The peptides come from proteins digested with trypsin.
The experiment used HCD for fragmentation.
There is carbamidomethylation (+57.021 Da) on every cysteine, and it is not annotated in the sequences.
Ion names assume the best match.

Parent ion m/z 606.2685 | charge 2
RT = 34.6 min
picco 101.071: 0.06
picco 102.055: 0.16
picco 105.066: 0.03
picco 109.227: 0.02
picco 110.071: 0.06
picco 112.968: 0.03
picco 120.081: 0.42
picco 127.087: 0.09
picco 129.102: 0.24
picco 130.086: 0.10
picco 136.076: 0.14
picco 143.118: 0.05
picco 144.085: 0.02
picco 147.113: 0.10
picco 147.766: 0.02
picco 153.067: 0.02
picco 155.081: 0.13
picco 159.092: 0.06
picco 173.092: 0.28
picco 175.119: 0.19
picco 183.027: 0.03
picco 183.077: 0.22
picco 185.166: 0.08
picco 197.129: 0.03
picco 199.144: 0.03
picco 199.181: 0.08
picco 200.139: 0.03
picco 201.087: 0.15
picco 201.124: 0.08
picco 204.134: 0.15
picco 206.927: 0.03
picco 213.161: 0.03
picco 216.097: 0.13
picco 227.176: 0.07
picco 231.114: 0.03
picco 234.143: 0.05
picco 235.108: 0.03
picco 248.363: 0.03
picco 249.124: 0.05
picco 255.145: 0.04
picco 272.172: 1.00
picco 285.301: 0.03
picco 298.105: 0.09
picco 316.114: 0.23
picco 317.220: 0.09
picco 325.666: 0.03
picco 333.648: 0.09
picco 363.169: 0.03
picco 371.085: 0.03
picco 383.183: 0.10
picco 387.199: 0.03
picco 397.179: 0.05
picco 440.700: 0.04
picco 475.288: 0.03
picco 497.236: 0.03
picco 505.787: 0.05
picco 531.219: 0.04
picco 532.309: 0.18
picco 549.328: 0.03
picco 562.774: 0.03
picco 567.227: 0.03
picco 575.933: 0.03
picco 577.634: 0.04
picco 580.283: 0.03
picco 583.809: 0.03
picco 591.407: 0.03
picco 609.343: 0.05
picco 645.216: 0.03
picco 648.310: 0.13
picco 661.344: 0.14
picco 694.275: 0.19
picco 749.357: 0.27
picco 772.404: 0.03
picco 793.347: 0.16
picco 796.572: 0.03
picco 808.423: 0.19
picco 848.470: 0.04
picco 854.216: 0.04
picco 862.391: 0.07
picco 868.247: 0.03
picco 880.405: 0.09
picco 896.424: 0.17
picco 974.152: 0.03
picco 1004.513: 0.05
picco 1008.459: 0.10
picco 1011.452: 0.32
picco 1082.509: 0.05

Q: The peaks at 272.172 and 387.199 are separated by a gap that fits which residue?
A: It works out to 115.027, which fits aspartate (D) (residue mass 115.027).

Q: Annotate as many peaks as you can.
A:
* 175.119 = y1+ +R
* 272.172 = y2+ +P
* 387.199 = y3+ +D
* 648.310 = y5+ +NF
* 749.357 = y6+ +T
* 896.424 = y7+ +F
* 1011.452 = y8+ +D
* 201.087 = b2+ +(ac)-SA
* 316.114 = b3+ +D
* 255.145 = y2-NH3+
* 183.077 = b2-H2O+
* 298.105 = b3-H2O+
* 102.055 = a1+
* 173.092 = a2+
* 216.097 = internal-TN
* 231.114 = internal-FT-H2O
* 249.124 = internal-FT
* 120.081 = imm F

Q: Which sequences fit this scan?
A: (ac)-SADFTNFDPR
Reliability: high, 99%

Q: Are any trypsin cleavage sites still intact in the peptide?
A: No, none.

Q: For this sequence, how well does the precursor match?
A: The m/z calculates to 606.2700, so the error is -2.5 ppm.

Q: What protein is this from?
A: Carbonic anhydrase 2 (CA2, P00918), residues 172 to 181.